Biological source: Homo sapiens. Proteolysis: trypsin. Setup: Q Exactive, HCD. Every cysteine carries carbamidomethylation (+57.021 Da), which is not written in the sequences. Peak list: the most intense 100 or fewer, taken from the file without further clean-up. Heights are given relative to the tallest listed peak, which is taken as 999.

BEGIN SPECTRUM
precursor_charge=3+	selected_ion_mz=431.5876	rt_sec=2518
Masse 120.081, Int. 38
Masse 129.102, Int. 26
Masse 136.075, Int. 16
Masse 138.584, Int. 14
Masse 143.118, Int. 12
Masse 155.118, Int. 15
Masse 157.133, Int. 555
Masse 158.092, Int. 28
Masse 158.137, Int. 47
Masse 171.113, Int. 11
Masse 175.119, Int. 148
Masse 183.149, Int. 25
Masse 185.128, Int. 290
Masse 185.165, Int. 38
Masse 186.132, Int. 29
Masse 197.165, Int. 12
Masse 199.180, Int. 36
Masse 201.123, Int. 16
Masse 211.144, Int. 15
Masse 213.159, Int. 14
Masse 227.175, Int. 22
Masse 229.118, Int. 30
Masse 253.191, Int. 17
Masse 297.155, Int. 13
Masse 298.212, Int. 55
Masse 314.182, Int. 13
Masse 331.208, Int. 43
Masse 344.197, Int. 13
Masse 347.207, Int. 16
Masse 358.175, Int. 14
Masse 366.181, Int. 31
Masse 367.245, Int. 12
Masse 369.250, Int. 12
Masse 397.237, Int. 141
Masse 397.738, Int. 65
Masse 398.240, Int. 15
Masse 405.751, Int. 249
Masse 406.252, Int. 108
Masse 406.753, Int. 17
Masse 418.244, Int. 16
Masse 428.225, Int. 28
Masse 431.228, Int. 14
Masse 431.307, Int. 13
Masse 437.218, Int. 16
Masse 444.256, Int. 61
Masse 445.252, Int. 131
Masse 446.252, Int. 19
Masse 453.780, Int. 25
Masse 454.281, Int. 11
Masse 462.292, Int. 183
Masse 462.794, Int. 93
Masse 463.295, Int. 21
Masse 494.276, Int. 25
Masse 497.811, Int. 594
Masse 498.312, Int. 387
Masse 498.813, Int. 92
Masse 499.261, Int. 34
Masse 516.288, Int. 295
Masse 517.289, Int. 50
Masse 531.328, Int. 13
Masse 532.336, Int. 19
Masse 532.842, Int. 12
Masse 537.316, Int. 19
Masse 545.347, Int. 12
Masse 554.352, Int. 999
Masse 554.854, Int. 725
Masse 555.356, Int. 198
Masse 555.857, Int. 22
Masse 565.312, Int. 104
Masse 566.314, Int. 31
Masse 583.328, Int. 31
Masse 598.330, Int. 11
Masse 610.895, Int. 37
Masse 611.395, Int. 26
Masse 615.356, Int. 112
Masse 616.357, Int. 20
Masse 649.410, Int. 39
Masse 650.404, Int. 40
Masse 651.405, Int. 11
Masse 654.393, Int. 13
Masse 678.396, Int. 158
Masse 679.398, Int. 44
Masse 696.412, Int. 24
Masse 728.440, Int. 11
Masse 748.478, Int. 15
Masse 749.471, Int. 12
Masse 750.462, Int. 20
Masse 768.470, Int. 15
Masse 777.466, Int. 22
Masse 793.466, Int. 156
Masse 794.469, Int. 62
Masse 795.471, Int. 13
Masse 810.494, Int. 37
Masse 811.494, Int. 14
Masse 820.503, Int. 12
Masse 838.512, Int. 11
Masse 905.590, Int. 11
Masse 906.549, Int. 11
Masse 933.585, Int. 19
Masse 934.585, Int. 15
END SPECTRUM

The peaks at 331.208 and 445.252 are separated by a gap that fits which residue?
Peak-to-peak difference 114.044; matches asparagine (N), residue mass 114.043.

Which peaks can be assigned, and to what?
immonium F = 120.081; y1-NH3 = 158.092; y1 = 175.119; y3-NH3 = 314.182; y3 = 331.208; b3 = 347.207; internal AFF = 366.181; internal LVAN = 398.240; y4-NH3 = 428.225; internal AFFA = 437.218; y4 = 445.252; y4 iso1 = 446.252; b4 = 494.276; y5-NH3 = 499.261; y5 = 516.288; y5 iso1 = 517.289; a5 = 537.316; b5 = 565.312; b5 iso1 = 566.314; y6-NH3 = 598.330; y6 = 615.356; y6 iso1 = 616.357; a6 = 650.404; a6 iso1 = 651.405; b6 = 678.396; b6 iso1 = 679.398; y7 = 728.440; a7 = 749.471; b7 = 777.466

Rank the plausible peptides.
1) KAFFALVANGVR (prob. 0.99)
Probable co-eluting peptide: ALLALPIRPATR/3 at m/z 431.28, with b2 = 185.128; b3 = 298.212; b4 = 369.250; y4 = 444.256; y7 = 810.494